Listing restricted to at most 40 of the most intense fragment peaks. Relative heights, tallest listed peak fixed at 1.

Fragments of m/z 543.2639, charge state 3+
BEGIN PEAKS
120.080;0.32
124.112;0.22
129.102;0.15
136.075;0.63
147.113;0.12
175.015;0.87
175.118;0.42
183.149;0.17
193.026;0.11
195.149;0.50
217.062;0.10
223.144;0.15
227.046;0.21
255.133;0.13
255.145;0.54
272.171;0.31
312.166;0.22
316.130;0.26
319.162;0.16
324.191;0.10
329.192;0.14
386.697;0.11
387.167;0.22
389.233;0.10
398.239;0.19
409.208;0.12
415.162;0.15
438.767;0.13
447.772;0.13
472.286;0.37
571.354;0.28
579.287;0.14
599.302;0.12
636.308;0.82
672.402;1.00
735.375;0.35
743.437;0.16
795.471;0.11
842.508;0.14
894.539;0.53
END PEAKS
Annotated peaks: 175.118 (y(1)), 272.171 (y(2)), 329.192 (y(3)), 579.287 (y(5)), 636.308 (y(6)), 735.375 (y(7)), 255.133 (b(2)), 599.302 (b(5)), 255.145 (y(2)-NH3), 312.166 (y(3)-NH3), 136.075 (immonium Y)
Assignment: (+26)-IDKTDYMVGSYGPR, 90%
Calculated mass: 1626.7712 Da
Precursor mass error: -0.8 ppm
Cleavages seen: 8 of 13
Species: Homo sapiens

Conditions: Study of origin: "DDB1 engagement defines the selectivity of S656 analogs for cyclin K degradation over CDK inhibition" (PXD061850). Species sampled: Homo sapiens. Experimental condition: strain: OCI-AML5; material: cells. Digest: trypsin. Fragmentation was carried out by HCD, with Q Exactive HF as the instrument.